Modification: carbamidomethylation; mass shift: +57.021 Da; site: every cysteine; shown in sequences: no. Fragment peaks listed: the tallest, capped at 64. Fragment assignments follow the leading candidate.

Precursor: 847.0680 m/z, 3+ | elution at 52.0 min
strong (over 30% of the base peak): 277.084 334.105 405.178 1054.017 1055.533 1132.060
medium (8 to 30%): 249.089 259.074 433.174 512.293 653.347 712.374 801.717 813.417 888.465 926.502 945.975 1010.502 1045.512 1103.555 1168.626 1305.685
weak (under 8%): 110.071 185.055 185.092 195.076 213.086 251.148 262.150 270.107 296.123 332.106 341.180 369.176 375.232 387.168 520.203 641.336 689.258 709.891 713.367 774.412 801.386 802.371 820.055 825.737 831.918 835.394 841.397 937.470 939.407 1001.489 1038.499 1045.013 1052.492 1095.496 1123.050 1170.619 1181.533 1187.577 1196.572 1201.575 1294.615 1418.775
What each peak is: 1054.017 = y18²⁺, 277.084 = b2, 1055.533 = y9, 1132.060 = y20²⁺, 334.105 = b3, 405.178 = a4, 1168.626 = y10, 1305.685 = y11, 249.089 = a2, 653.347 = y11²⁺, 945.975 = y16²⁺, 813.417 = y7, 433.174 = b4, 926.502 = y8, 259.074 = b2-H2O, 1010.502 = y17²⁺, 888.465 = y15²⁺, 512.293 = y4, 1103.555 = y19²⁺, 1045.512 = y18-NH3²⁺, 712.374 = y6, 774.412 = y13²⁺, 110.071 = Imm-H, 1045.013 = y18-H2O²⁺, 641.336 = y5, 831.918 = y14²⁺, 270.107 = b3-CH4SO, 841.397 = prec-NH3³⁺, 709.891 = y12²⁺, 213.086 = b2-CH4SO, 1418.775 = y12, 262.150 = y2, 825.737 = prec-CH4SO³⁺, 1196.572 = y21²⁺, 375.232 = y3, 369.176 = b4-CH4SO, 1001.489 = y17-H2O²⁺, 332.106 = internal SED, 251.148 = internal IH, 1123.050 = y20-H2O²⁺, 1187.577 = y21-H2O²⁺, 520.203 = b5, 937.470 = y16-NH3²⁺
Sequences that fit:
1. M[Oxidation]EGVSEDLDEIHLELTAEHLSR (99%)
Source protein: Checkpoint protein HUS1B (HUS1B, Q8NHY5)
Neutral mass: 2538.182 Da
Order not shown by the fragments: S21-R22

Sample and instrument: This one is from Homo sapiens. Protease used: trypsin. Fragmentation by HCD.